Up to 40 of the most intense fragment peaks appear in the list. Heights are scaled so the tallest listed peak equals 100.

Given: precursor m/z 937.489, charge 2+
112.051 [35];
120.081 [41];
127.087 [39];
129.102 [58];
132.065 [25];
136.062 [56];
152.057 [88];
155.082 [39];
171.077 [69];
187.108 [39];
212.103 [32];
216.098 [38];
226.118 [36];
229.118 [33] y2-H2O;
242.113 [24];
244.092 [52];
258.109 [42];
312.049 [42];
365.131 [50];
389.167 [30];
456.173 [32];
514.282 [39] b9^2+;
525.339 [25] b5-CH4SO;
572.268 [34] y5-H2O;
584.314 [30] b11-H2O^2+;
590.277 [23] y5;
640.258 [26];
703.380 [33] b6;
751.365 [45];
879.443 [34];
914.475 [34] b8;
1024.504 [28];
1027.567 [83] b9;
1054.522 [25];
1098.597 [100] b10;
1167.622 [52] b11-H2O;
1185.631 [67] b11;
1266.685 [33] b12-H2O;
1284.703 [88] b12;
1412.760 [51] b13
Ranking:
#1 KTVLM[+15.9949]NPNIASVQTNEV 90%
Formula: C79H136N22O28S; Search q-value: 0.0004; Protein: Carbamoyl-phosphate synthase [ammonia], mitochondrial (CPS1, P31327); Location: 458-474; Measured neutral mass: 1872.963 Da

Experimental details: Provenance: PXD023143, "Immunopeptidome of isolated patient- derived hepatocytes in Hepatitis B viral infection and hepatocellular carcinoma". In terms of species, the sample is from Homo sapiens. Data were acquired on peptides that had not been treated with a protease. Setup: Orbitrap Fusion Lumos, HCD.